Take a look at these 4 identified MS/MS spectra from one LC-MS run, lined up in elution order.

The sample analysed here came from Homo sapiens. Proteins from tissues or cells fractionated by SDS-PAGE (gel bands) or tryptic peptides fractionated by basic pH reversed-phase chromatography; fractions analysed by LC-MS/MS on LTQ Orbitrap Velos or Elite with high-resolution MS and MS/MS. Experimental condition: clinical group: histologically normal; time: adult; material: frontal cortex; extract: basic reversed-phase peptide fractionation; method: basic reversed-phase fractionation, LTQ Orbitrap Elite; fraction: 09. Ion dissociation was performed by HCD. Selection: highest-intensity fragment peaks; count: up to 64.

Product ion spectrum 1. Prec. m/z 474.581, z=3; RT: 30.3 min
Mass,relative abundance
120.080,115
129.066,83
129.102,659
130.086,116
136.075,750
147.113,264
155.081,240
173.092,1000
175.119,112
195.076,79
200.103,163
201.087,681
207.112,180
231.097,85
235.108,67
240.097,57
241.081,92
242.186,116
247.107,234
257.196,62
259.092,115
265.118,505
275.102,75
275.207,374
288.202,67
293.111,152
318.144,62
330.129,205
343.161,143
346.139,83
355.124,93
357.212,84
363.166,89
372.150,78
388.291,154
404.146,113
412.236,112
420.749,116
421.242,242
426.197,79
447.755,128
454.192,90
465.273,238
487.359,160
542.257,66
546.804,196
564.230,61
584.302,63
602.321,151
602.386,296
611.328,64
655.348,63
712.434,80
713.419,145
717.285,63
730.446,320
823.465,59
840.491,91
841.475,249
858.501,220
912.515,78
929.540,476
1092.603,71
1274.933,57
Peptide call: AEEYAQQDVLKK
Posterior probability: 99%
Formula: C62H100N16O22 | Theoretical neutral mass: 1420.7198 Da
Peak assignments:
147.113: y1 +K
275.207: y2 +K
388.291: y3 +L
487.359: y4 +V
602.386: y5 +D
730.446: y6 +Q
858.501: y7 +Q
929.540: y8 +A
465.273: y8(2+)
1092.603: y9 +Y
546.804: y9(2+)
611.328: y10(2+) +E
201.087: b2 +AE
330.129: b3 +E
564.230: b5 +YA
129.102: y1-H2O
130.086: y1-NH3
257.196: y2-H2O
712.434: y6-H2O
713.419: y6-NH3
357.212: y6-NH3(2+)
840.491: y7-H2O
841.475: y7-NH3
420.749: y7-H2O(2+)
421.242: y7-NH3(2+)
912.515: y8-NH3
602.321: y10-H2O(2+)
173.092: a2
200.103: internal AQ
207.112: internal YA-CO
231.097: internal EE-CO
235.108: internal YA
241.081: internal EE-H2O
242.186: internal LK
259.092: internal EE
265.118: internal EY-CO
275.102: internal EY-H2O
293.111: internal EY
343.161: internal QDV
363.166: internal YAQ
372.150: internal QQD
136.075: Imm-Y

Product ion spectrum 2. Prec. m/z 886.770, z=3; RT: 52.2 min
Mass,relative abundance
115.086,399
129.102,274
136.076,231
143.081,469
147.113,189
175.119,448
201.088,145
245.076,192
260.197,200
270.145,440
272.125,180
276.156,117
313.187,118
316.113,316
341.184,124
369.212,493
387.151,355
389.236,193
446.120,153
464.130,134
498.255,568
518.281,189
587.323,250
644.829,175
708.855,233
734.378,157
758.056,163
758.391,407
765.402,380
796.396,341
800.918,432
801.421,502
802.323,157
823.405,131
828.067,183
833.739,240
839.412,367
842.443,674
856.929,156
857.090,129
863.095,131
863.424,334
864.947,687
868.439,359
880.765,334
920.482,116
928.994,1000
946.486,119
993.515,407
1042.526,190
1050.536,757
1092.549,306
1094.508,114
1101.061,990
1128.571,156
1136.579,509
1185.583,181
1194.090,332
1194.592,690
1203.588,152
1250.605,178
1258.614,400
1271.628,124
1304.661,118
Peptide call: AAEDATNEKQALQGEREGLEETLR
Posterior probability: 99%
Formula: C108H180N34O44 | Theoretical neutral mass: 2657.2893 Da
Peak assignments:
175.119: y1 +R
946.486: y8
644.829: y11(2+) +GER
708.855: y12(2+) +Q
765.402: y13(2+) +L
800.918: y14(2+) +A
864.947: y15(2+) +Q
928.994: y16(2+) +K
993.515: y17(2+) +E
1050.536: y18(2+) +N
1101.061: y19(2+) +T
1136.579: y20(2+) +A
1194.090: y21(2+) +D
796.396: y21(3+)
1258.614: y22(2+) +E
839.412: y22(3+)
863.095: y23(3+) +A
143.081: b2 +AA
272.125: b3 +E
387.151: b4 +D
802.323: b8
1271.628: y11-NH3
920.482: y16-NH3(2+)
1092.549: y19-NH3(2+)
1185.583: y21-NH3(2+)
115.086: a2
880.765: p-H2O(3+)
201.088: internal AE
245.076: internal ED
313.187: internal QAL
316.113: internal AED
801.421: y14(2+)+i
863.424: y23(3+)+i
1194.592: y21(2+)+i

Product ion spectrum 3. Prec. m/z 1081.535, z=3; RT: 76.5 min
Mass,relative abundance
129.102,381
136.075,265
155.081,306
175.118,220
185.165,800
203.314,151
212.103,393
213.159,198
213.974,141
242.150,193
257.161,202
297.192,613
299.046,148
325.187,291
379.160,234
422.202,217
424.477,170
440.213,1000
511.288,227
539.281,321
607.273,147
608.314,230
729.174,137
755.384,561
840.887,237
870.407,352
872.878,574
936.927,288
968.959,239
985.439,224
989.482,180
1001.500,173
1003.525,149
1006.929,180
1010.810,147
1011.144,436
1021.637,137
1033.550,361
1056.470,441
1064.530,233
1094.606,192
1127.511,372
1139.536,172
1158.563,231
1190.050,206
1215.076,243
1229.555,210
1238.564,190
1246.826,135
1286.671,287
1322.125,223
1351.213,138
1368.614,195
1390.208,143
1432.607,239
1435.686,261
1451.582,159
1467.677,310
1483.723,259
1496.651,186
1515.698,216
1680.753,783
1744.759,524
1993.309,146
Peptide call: VIPGGIDVNTYLQKPSQGM(ox)TAADDFFQGTR
Posterior probability: 90%
Formula: C142H220N38O47S | Theoretical neutral mass: 3241.5714 Da
Peak assignments:
175.118: y1 +R
608.314: y5
755.384: y6 +F
870.407: y7 +D
985.439: y8 +D
1056.470: y9 +A
1127.511: y10 +A
1432.607: y13 +GM(ox)T
1744.759: y16 +PSQ
872.878: y16(2+)
936.927: y17(2+) +K
1515.698: y28(2+)
1010.810: y28(3+)
213.159: b2 +VI
1368.614: y13-CH4SO
1680.753: y16-CH4SO
840.887: y16-CH4SO(2+)
185.165: a2
212.103: internal PGG
325.187: internal IPGG
379.160: internal NTY
440.213: internal PGGID
539.281: internal PGGIDV
136.075: Imm-Y
1011.144: y28(3+)+i

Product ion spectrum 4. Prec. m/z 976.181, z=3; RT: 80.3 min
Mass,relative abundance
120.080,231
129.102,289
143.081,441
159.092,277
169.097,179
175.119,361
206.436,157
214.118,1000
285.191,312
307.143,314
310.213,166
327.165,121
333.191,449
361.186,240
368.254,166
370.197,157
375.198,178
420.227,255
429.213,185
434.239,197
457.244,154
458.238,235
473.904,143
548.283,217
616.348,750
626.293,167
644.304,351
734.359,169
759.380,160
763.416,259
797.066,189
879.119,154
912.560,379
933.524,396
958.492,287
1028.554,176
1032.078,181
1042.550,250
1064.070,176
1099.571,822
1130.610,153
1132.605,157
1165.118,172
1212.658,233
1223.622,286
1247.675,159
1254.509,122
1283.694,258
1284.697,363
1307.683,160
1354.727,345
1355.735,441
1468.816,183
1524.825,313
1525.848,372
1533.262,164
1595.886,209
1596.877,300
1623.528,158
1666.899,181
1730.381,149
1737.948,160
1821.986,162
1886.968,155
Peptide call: AAAVGTGATTAAVM(ox)AAAGIAAIGPAKELEAER
Posterior probability: 90%
Formula: C124H212N36O43S | Theoretical neutral mass: 2925.5230 Da
Peak assignments:
175.119: y1 +R
375.198: y3 +AE
1099.571: y10
1212.658: y11 +I
1283.694: y12 +A
1354.727: y13 +A
1524.825: y15 +GI
1595.886: y16 +A
1666.899: y17 +A
1737.948: y18 +A
1307.683: y28(2+)
143.081: b2 +AA
214.118: b3 +A
1042.550: b13
1284.697: y12+i
1355.735: y13+i
1596.877: y16+i